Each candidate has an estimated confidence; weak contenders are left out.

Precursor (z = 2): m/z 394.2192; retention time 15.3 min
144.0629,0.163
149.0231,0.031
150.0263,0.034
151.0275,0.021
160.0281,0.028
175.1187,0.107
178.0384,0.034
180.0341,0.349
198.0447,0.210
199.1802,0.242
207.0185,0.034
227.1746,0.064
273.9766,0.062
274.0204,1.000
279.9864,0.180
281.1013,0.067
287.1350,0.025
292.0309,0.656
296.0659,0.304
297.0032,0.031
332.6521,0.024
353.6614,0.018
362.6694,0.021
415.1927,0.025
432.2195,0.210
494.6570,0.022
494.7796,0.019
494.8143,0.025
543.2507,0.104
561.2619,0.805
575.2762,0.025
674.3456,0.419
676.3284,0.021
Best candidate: IIDEAAR
ID confidence: moderate, 70%
Competing matches: IIEDAAR, very low, 15%; none of these, very low, 15%
Explained peaks (top candidate):
ion	m/z
y1	175.1187
a2	199.1802
b2	227.1746
y5-H2O	543.2507
y5	561.2619
y6	674.3456

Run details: The sample is from Spironucleus salmonicida. The sample: extract: native anti-HA co-immunoprecipitation eluate. Cleaved with trypsin. The mass spectrometer was Orbitrap Fusion Lumos.